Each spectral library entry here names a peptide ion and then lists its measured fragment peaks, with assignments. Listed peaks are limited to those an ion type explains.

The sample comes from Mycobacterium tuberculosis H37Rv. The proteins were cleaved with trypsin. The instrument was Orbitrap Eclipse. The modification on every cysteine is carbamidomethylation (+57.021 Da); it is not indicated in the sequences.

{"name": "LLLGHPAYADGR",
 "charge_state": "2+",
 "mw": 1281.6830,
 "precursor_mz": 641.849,
 "peaks": [[110.071,192,"immonium H"],[136.076,229,"immonium Y"],[175.119,139,"y1"],[195.088,94,"internal GH"],[199.181,149,"a2"],[227.175,95,"b2"],[232.141,395,"y2"],[308.170,82,"internal LGH"],[434.709,67,"y8-H2O^2+"],[506.348,164,"a5"],[534.342,110,"b5"],[652.301,89,"y6"],[749.360,999,"y7"],[886.424,105,"y8"],[943.441,108,"y9"],[1051.559,93,"b10"],[1056.521,144,"y10"]]}
Confidence: very strong, 99%

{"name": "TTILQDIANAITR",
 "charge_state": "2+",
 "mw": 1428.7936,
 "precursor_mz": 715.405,
 "peaks": [[175.120,73,"y1"],[185.092,180,"b2-H2O"],[199.182,77,"internal IL-CO"],[203.103,171,"b2"],[227.176,109,"internal IL"],[242.152,103,"internal LQ"],[298.177,754,"b3-H2O"],[316.188,186,"b3"],[357.178,72,"internal LQD"],[470.264,83,"internal ILQD"],[574.331,164,"y5"],[645.369,531,"y6"],[758.454,366,"y7"],[873.479,848,"y8"],[984.510,196,"y9-NH3"],[1001.537,999,"y9"],[1114.623,700,"y10"]]}
Confidence: very strong, 99%